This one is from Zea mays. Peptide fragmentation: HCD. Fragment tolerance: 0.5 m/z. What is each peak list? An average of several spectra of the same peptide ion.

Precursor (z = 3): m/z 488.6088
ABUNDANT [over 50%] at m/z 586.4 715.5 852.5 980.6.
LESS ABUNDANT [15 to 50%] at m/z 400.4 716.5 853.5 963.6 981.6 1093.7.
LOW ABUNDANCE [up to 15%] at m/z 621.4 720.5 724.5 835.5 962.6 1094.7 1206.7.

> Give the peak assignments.
y3+ +RPK = 400.4, y4+ +W = 586.4, y5+ +E = 715.5, y6+ +H = 852.5, y7+ +Q = 980.6, y8+ +I = 1093.7, y9+ +L = 1206.7, y6-NH3+ = 835.5, y7-H2O+ = 962.6, y7-NH3+ = 963.6, y5+ 13C = 716.5, y6+ 13C = 853.5, y7+ 13C = 981.6, y8+ 13C = 1094.7

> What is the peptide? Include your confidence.
ASVLIQHEWRPK (very strong, 99%)

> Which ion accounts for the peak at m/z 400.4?
The ion at m/z 400.4 is y3+, corresponding to the last 3 residues (RPK), charge 1+.

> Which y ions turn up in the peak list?
y3, y4, y5, y6, y7, y8 and y9.